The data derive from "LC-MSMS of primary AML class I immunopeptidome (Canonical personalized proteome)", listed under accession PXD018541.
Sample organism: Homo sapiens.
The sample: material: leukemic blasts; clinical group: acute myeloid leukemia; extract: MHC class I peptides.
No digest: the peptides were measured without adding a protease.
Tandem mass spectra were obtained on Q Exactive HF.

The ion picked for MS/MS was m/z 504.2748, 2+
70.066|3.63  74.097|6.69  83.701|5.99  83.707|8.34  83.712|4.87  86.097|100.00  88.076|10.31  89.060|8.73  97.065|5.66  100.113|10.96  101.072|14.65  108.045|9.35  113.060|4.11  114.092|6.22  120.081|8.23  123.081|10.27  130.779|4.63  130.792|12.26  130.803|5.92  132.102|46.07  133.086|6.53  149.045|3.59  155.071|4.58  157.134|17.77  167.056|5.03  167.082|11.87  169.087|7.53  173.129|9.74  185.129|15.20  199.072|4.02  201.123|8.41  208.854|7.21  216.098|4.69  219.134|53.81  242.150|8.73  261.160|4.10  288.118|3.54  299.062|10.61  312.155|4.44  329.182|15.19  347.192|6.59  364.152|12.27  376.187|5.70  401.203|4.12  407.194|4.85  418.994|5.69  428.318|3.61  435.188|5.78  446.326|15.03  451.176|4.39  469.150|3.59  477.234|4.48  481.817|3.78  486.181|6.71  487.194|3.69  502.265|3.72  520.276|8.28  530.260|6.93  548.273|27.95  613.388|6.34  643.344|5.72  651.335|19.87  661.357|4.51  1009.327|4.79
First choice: LATDFIQSL
Probability: 98%
Modified residues: none | Elemental formula: C46H74N10O15 | Theoretical neutral mass: 1006.5335 Da | Precursor mass error: +1.5 ppm | Explained intensity: 59% | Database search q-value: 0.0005 | Protein match: Serine/threonine-protein kinase 17B (STK17B, O94768) | Residues: 265-273 | Neutral mass: 1006.535 Da | Order not fixed by the main ion series: L1-A2, T3-D4
Peak identities: 86.097: imm. L/I; 219.134: y2; 132.102: y1; 548.273: b5; 157.134: a2; 185.129: b2; 329.182: y3-H2O; 101.072: imm. Q; 364.152: int TDF; 242.150: int IQ; 201.123: y2-H2O; 520.276: a5; 120.081: imm. F; 530.260: b5-H2O; 347.192: y3; 114.092: y1-H2O; 435.188: int ATDF; 643.344: b6-H2O; 376.187: int DFI; 216.098: int QS; 661.357: b6; 477.234: int TDFI; 401.203: b4; 261.160: int FI; 288.118: int ATD